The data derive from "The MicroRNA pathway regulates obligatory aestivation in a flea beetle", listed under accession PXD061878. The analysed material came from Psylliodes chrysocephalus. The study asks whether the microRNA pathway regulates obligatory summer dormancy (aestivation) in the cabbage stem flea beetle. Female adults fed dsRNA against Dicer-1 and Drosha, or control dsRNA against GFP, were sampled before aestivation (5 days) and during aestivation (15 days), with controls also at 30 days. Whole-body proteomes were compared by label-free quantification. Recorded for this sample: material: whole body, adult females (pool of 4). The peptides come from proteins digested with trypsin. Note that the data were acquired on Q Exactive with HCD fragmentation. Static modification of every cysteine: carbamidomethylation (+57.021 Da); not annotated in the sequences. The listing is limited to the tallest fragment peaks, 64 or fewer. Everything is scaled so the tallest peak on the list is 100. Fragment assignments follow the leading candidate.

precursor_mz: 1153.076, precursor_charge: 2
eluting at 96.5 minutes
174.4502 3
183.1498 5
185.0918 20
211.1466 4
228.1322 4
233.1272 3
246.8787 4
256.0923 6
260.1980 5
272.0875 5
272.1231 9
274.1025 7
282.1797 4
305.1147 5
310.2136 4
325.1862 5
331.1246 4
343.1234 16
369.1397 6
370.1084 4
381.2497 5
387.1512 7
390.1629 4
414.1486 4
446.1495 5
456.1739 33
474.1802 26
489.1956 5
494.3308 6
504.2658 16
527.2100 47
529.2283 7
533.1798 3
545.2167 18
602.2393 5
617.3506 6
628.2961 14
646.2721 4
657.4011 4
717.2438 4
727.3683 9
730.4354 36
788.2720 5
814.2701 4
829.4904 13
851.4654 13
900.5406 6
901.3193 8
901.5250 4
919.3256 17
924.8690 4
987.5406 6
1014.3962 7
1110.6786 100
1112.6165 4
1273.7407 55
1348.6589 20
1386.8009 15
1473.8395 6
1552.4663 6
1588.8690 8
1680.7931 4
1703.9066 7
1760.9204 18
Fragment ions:
y2 +LK	260.20
y4 +DE	504.27
y5 +I	617.35
y6 +L	730.44
y7 +V	829.49
y8 +A	900.54
y10 +PI	1110.68
y11 +Y	1273.74
y12 +L	1386.80
y13 +S	1473.84
y14 +D	1588.87
y15 +D	1703.91
y16 +G	1760.92
b2 +[Acetyl]-AA	185.09
b3 +S	272.12
b4 +D	387.15
b5 +S	474.18
b6 +A	545.22
b7 +G	602.24
b10 +DDS	919.33
b4-H2O	369.14
b5-H2O	456.17
b6-H2O	527.21
b9-H2O	814.27
b10-H2O	901.32
b11-H2O	1014.40
internal ASD-H2O	256.09
internal ASD	274.10
internal PIA	282.18
internal DSAG	331.12
internal PIAV	381.25
internal PIAVL	494.33
Sequence: [Acetyl]-AASDSAGDDSLYPIAVLIDELK, firm, 99%
Modifications: acetylation on the N-terminus | Chemical formula: C101H161N23O38 | Monoisotopic mass: 2304.1373 Da | Intensity explained: 73% | Backbone bonds with an ion: 17 of 21 | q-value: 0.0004 | Species: Psylliodes chrysocephalus